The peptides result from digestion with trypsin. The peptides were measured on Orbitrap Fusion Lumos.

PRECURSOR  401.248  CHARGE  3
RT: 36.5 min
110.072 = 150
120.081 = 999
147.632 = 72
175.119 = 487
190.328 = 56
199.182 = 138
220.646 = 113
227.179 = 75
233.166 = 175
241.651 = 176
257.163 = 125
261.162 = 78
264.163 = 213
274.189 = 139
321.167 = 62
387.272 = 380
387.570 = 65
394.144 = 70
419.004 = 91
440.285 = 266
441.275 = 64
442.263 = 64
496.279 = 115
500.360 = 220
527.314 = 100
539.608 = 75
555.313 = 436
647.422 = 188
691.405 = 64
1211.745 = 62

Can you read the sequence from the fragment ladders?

Precursor neutral mass is 1200.722 Da (m/z 401.248, charge state 3+).

y series, C-terminal end first, starting from the mass of water plus a proton (19.018):
y1 175.119: +156.101 = R
y2 274.189: +99.070 = V
y3 387.272: +113.083 = L/I
y4 500.360: +113.088 = L/I
y5 647.422: +147.062 = F
End of the y ladder to MH+: 554.31 = possibly S + Y, after taking off the terminal +304.21 (order not shown)

Combined: <gap 554.31>FLLVR. These steps give only the mass of each gap. Mass does not tell L from I, so L stands for either.

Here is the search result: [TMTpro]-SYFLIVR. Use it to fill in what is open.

554.31 = [TMTpro]-SY (calculated 554.303)
Its calculated mass is 1200.719 Da, and the precursor gives 1200.722.

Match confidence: 98%
Fragment annotation: 175.119 [y1+ +R], 274.189 [y2+ +V], 387.272 [y3+ +I], 500.360 [y4+ +L], 647.422 [y5+ +F], 555.313 [b2+ +[TMTpro]-SY], 257.163 [y2-NH3+], 527.314 [a2+], 233.166 [int(FL-CO)], 261.162 [int(FL)], 120.081 [imm. F]